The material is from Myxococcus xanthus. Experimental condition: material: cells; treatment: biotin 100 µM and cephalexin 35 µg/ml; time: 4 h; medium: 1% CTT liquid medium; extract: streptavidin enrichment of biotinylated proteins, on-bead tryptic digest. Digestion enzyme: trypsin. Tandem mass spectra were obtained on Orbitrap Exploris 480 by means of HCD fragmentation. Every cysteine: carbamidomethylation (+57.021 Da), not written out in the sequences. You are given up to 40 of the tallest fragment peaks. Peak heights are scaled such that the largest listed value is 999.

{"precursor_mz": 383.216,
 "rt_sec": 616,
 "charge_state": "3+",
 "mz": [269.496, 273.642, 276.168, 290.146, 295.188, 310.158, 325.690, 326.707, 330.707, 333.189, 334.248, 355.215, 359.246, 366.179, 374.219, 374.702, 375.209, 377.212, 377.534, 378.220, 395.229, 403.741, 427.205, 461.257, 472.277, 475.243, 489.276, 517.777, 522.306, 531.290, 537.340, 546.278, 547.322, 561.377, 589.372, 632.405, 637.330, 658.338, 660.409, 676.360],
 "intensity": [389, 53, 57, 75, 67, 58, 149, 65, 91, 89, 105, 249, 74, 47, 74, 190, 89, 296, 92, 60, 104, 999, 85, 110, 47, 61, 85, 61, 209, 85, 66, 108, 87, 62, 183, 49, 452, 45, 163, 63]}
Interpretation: LTEKETLASR
How sure: 0.75
Other contenders: IKEETGLTTR - 0.10
Neutral mass: 1146.626 Da
Peak assignments (top candidate): 333.189 y3 +ASR, 547.322 y5 +TL, 676.360 y6 +E, 517.777 y9 2+ +TEK, 472.277 b4, 377.212 precursor-H2O 3+, 377.534 precursor-NH3 3+